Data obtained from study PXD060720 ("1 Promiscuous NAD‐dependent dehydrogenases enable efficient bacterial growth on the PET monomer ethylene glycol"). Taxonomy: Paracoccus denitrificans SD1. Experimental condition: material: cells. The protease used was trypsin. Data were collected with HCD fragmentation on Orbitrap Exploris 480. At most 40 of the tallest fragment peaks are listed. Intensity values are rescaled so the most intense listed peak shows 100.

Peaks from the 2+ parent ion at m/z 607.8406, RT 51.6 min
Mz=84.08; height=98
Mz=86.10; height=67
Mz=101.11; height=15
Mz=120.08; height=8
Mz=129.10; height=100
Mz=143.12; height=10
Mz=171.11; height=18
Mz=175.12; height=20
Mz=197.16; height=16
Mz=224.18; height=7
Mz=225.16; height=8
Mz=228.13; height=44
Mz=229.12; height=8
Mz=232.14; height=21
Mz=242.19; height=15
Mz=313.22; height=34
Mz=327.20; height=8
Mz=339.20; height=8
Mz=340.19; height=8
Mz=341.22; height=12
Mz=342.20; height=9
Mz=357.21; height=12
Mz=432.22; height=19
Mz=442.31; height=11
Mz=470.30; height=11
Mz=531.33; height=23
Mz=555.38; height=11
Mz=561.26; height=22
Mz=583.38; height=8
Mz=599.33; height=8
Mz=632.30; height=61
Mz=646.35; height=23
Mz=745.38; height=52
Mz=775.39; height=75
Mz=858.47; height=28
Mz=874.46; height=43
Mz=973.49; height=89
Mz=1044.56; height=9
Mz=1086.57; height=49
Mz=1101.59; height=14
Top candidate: KLDLLAEAEGR 0.99
PTMs: none; Chemical formula: C52H91N15O18; Intensity explained: 60%; Bond coverage: 9 of 10; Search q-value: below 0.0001; From protein: Band 7 protein (Pden_4673, A1BB40); Position in protein: 417-427
Annotation: 84.08: imm(K-NH3), 973.49: y9, 86.10: imm(L/I), 632.30: y6, 745.38: y7, 1086.57: y10, 858.47: y8, 561.26: y5, 232.14: y2, 175.12: y1, 432.22: y4, 242.19: b2, 101.11: a1, 357.21: b3, 555.38: a5, 442.31: a4, 470.30: b4, 342.20: int(LDL), 599.33: prec-NH3 2+, 340.19: b3-NH3, 583.38: b5, 229.12: int(LD), 225.16: b2-NH3, 339.20: b3-H2O, 224.18: b2-H2O
Another precursor seems to contribute: LGGLVEDGSLVR, charge 2, m/z 607.84; its peaks: 171.11: b2, 228.13: b3, 341.22: b4, 531.33: y5, 646.35: y6, 775.39: y7, 874.46: y8, 1101.59: y11